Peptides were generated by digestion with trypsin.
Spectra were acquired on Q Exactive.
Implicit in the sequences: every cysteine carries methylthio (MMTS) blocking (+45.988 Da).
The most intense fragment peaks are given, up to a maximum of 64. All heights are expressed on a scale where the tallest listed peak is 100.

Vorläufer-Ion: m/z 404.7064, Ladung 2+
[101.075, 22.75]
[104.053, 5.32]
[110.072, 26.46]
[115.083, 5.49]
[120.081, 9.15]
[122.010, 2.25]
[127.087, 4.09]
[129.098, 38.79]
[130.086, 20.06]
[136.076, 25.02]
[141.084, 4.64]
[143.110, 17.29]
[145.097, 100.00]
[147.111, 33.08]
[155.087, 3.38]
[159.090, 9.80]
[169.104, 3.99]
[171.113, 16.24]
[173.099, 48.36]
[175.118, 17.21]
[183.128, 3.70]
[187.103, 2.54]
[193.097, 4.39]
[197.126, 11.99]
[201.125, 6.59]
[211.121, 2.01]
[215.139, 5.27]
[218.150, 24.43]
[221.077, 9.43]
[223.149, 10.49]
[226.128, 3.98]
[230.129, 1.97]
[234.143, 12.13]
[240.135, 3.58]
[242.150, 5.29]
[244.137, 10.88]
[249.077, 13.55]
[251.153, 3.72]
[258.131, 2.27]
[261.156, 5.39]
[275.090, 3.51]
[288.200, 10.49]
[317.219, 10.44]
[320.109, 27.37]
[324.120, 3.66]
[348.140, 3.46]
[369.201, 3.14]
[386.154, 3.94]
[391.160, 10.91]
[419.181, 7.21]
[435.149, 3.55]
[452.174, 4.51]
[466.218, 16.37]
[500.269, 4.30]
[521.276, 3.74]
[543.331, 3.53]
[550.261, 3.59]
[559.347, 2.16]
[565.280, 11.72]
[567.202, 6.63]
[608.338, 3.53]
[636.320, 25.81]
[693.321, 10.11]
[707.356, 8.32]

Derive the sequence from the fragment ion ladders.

From precursor m/z 404.7064 and charge 2+, the neutral mass comes to 807.398 Da.

y series, read from the C-terminus, beginning at water plus a proton (19.018):
y1 147.111: +128.093 = K
y2 218.150: +71.039 = A
y3 317.219: +99.069 = V
y4 466.218: +148.999 = C(+45.99)
y5 565.280: +99.062 = V
y6 636.320: +71.040 = A
y7 707.356: +71.036 = A
Whole peptide (MH+) minus the last y ion: 101.05 = T

The peptide TAAVCVAK is the match, with a theoretical mass of 807.398 Da.

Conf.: near certain, 99%
Identified fragments: y(1) +K (147.11); y(2) +A (218.15); y(3) +V (317.22); y(4) +C (466.22); y(5) +V (565.28); y(6) +A (636.32); y(7) +A (707.36); y(1)-NH3 (130.09); y(2)-NH3 (201.13); a(2) (145.10); int AAV (242.15); int AVC (320.11); int VCV (348.14); int AVCV (419.18)